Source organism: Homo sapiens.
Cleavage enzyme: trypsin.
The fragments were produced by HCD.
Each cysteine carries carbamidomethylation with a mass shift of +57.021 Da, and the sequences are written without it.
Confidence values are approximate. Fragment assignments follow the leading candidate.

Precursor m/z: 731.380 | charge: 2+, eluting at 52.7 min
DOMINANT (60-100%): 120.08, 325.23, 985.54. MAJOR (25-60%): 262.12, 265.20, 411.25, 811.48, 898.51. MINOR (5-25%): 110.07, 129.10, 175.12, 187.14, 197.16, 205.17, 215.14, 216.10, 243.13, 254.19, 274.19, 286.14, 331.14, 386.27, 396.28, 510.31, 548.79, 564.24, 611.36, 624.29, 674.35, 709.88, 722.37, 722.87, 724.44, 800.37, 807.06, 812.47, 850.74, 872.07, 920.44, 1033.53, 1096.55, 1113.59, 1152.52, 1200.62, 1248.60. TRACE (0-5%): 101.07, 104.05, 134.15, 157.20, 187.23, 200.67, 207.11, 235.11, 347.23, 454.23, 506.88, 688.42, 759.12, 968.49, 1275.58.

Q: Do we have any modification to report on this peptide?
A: Yes, report carbamylation on the N-terminus.

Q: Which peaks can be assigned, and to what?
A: 175.12 -> y1; 274.19 -> y2; 411.25 -> y3; 510.31 -> y4; 611.36 -> y5; 724.44 -> y6; 811.48 -> y7; 898.51 -> y8; 985.54 -> y9; 1113.59 -> y10; 1200.62 -> y11; 674.35 -> y12²⁺; 262.12 -> b2; 564.24 -> b5; 548.79 -> y10-NH3²⁺; 331.14 -> b3-H2O; 722.37 -> p-H2O²⁺; 722.87 -> p-NH3²⁺; 187.14 -> internal-LT-CO; 207.11 -> internal-FS-CO; 215.14 -> internal-LT; 216.10 -> internal-SQ; 235.11 -> internal-FS; 101.07 -> imm(Q); 110.07 -> imm(H); 120.08 -> imm(F)

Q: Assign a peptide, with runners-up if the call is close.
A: [Carbamyl]-AFSQSSSLTVHVR
Estimated confidence: secure, 99%
Close rivals: -

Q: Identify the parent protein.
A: Zinc finger protein OZF (ZNF146, Q15072), residues 220 to 232.

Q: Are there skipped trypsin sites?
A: No site was missed.

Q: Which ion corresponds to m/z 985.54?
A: The ion observed at m/z 985.54 is y9. It represents the last 9 residues (SSSLTVHVR), charge 1+.